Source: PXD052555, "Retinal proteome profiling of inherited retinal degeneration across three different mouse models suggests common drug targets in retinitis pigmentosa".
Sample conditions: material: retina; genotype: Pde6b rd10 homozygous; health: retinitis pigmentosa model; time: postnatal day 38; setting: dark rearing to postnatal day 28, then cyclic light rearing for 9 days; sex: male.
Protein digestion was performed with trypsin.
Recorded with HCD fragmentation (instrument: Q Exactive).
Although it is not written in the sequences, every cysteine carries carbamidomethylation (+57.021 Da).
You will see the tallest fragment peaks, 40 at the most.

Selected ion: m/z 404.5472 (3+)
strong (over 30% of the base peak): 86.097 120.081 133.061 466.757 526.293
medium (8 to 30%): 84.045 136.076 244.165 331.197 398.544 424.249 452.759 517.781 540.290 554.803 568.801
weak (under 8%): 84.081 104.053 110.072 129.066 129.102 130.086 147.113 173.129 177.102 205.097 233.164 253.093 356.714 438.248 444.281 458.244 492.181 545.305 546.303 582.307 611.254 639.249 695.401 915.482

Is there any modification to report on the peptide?
Modifications to report: none.

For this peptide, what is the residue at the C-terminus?
That is glycine (G).

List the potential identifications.
RQGRTLYGFGG (0.99)

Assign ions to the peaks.
84.045	imm Q-NH3
86.097	imm L/I
120.081	imm F
133.061	y2
136.076	imm Y
177.102	int GF-CO
205.097	int GF
356.714	b6(2+)
398.544	p-H2O(3+)
438.248	b7(2+)
458.244	b8-NH3(2+)
466.757	b8(2+)
540.290	b9(2+)
568.801	b10(2+)
582.307	b5-NH3
695.401	b6-NH3
915.482	b8-NH3

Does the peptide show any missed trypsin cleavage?
Missed after R1 and R4; count 2.